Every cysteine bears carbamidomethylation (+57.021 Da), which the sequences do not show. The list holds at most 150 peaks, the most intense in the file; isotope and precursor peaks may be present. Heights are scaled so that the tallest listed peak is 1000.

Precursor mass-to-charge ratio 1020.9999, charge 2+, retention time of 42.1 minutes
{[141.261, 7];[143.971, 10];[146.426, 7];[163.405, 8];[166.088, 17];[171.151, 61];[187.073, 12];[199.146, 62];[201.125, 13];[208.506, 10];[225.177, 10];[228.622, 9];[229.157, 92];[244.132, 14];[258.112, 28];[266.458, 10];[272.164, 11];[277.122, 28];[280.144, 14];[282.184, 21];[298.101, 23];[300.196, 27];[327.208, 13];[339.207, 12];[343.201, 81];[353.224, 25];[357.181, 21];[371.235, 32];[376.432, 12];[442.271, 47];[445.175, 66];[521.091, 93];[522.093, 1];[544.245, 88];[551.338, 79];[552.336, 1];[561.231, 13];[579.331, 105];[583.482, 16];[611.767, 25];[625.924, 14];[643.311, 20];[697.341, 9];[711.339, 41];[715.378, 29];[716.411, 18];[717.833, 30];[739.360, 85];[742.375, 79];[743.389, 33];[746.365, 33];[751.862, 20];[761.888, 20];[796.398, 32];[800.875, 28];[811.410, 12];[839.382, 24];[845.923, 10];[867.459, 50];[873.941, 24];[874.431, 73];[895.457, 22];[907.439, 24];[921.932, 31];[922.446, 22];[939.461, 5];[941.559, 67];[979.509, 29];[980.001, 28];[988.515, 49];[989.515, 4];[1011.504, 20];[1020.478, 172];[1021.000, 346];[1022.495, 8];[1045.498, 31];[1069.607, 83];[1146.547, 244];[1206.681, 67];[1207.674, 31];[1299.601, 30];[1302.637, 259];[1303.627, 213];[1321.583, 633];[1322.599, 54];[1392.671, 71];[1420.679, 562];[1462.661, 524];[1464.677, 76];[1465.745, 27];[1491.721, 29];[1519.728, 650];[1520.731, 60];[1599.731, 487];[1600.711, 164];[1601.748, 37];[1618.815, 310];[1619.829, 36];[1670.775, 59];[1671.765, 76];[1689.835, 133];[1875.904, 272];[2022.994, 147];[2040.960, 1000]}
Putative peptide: not identified

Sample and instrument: Organism of origin: Malus domestica. The study asks whether the apple kinase MdMPK4 phosphorylates the transcription factor MdERF17, which contributes to chlorophyll degradation in fruit peel. An in vitro kinase assay was run and the reaction product was analysed by LC-MS/MS to map phosphorylation sites. Experimental condition: extract: in-gel chymotrypsin digest. The digest was prepared with chymotrypsin. Tandem mass spectra were obtained on Q Exactive.